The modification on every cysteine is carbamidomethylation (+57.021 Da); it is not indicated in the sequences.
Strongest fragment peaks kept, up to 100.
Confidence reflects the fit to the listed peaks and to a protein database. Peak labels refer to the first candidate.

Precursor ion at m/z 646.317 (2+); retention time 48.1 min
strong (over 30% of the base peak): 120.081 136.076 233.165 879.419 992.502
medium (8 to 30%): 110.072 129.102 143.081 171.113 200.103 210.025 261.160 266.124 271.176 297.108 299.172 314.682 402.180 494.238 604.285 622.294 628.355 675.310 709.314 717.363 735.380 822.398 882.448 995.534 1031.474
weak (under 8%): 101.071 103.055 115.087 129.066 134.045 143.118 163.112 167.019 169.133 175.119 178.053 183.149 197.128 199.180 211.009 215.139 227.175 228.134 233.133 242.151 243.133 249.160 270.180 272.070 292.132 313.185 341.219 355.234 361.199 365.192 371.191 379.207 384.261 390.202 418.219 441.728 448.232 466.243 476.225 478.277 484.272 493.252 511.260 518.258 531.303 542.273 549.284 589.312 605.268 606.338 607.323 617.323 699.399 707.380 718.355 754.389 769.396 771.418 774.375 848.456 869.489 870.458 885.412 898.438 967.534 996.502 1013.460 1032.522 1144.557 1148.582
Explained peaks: 134.045 = y1, 297.108 = y2, 675.310 = y5, 774.375 = y6, 1031.474 = y8, 1144.557 = y9, 261.160 = b2, 390.202 = b3, 518.258 = b4, 754.389 = b6, 882.448 = b7, 441.728 = b7++, 995.534 = b8, 885.412 = y7-NH3, 1013.460 = y8-H2O, 233.165 = a2, 967.534 = a8, 365.192 = internal QVH, 371.191 = internal LEQ, 379.207 = internal HQL, 478.277 = internal VHQL, 493.252 = internal QVHQ, 494.238 = internal EQVH, 542.273 = internal HQLY, 101.071 = Q immonium, 110.072 = H immonium, 120.081 = F immonium, 136.076 = Y immonium
Best hit: FLEQVHQLYD (confidence 0.99)
Formula: C60H86N14O18
Matched intensity: 42%
Bonds covered: 9 of 9
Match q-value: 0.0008
Species: Homo sapiens
Specificity: one end was not made by the enzyme
Stretches of unproven order: none

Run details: The peptides come from proteins digested with trypsin. For these measurements the instrument was Q Exactive and fragmentation was done by HCD.